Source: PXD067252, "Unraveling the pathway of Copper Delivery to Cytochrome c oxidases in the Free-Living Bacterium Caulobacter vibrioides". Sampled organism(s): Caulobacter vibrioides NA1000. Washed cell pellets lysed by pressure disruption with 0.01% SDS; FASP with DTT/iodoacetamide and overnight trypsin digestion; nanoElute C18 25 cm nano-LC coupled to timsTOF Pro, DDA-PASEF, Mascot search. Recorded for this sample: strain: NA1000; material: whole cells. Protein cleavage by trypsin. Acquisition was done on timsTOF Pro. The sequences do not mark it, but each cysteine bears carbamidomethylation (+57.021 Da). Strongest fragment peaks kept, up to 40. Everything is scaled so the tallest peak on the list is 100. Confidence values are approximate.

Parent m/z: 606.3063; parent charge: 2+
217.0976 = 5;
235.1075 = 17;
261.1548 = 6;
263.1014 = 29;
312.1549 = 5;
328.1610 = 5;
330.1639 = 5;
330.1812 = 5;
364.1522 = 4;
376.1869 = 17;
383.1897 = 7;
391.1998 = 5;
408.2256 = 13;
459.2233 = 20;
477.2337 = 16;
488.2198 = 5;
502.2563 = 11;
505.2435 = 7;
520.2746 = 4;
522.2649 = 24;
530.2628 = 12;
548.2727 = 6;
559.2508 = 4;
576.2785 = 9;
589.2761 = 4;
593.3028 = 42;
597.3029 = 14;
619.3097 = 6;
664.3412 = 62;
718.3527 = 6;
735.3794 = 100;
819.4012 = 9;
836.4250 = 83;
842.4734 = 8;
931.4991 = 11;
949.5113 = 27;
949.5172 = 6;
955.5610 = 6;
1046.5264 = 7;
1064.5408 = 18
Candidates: {"FDLTAAANFNK": 0.99}
Mods: none
Molecular formula: C55H82N14O17
Error: -0.2 ppm
Matched intensity: 90%
Backbone bonds with an ion: 9 of 10
Protein's organism: Caulobacter vibrioides
Precursor neutral mass: 1210.598 Da
Peak annotations: y2 = 261.1548 | y3 = 408.2256 | y4 = 522.2649 | y5 = 593.3028 | y6 = 664.3412 | y7 = 735.3794 | y8 = 836.4250 | y9 = 949.5113 | y10 = 1064.5408 | b2 = 263.1014 | b3 = 376.1869 | b4 = 477.2337 | b5 = 548.2727 | b6 = 619.3097 | y3-NH3 = 391.1998 | y4-NH3 = 505.2435 | y5-NH3 = 576.2785 | y7-NH3 = 718.3527 | y8-NH3 = 819.4012 | y9-H2O = 931.4991 | y10-H2O = 1046.5264 | b4-H2O = 459.2233 | b5-H2O = 530.2628 | a2 = 235.1075 | a5 = 520.2746 | precursor-H2O++ = 597.3029 | internal DLT-H2O = 312.1549 | internal AAAN = 328.1610 | internal DLT = 330.1639